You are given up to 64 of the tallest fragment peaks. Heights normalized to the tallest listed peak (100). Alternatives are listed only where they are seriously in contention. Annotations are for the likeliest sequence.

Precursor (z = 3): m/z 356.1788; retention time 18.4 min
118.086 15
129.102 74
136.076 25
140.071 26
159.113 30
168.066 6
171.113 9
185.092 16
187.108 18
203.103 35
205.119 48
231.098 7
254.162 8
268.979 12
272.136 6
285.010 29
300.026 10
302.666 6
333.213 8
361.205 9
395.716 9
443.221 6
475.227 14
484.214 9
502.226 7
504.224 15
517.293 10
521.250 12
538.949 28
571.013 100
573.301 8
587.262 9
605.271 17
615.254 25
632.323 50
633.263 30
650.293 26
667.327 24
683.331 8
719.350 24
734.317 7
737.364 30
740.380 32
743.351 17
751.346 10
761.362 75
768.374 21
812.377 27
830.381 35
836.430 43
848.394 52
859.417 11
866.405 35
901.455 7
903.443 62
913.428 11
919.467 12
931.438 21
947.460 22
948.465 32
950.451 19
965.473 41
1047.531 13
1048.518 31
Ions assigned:
118.086,y1+
205.119,y2+
333.213,y3+
361.205,y6++
836.430,y7+
965.473,y8+
231.098,b2+
502.226,b4+
734.317,b6+
475.227,b8++
187.108,y2-H2O+
947.460,y8-H2O+
484.214,b4-H2O+
931.438,b8-H2O+
203.103,a2+
504.224,int(DRTM)
517.293,int(RTMK)
Candidate peptides:
* TEDRTMKSV (confidence 99%)
Modifications: none; Molecular formula: C42H75N13O17S; Calculated monoisotopic mass: 1065.5125 Da; Matched intensity: 22%; Bond coverage: 7 of 8

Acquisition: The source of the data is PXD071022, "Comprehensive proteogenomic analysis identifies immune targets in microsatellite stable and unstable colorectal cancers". Sample from Homo sapiens. Recorded for this sample: material: primary tumor tissue (large intestine); clinical group: mucinous adenocarcinoma; extract: HLA class I peptides (W6/32 immunoprecipitation). There was no protease digestion in this experiment. The measurements were made on Orbitrap Ascend.